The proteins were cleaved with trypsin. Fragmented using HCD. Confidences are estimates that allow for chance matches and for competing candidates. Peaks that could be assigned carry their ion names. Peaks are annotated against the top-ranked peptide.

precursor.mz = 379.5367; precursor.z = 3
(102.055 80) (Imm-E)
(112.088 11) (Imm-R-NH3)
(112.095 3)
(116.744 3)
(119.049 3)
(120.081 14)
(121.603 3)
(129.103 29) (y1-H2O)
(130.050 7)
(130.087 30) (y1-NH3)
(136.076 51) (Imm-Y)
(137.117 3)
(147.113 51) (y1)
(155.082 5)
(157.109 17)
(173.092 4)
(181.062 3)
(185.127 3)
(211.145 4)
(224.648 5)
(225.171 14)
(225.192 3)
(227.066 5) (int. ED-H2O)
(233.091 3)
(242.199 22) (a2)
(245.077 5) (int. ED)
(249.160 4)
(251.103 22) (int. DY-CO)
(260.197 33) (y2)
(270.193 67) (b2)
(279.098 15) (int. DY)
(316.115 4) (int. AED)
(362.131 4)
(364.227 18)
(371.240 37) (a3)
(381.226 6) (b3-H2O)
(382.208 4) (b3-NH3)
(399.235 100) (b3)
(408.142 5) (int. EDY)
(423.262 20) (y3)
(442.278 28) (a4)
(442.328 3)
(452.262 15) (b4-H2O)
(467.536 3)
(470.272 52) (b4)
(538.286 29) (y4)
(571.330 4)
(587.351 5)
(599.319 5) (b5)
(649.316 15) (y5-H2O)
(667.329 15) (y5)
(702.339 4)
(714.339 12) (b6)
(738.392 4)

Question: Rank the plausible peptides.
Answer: RLEAEDYLK, near certain

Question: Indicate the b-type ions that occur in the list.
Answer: b2, b3, b4, b5 and b6.

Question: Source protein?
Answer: Phosphoinositide 3-kinase regulatory subunit 4 (PIK3R4, Q99570), residues 301 to 309.

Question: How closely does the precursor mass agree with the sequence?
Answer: m/z (calc) = 379.5364; error = +0.8 ppm.

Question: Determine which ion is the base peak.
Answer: Ion b3 is the peak at m/z 399.235: the first 3 residues (RLE), charge 1+.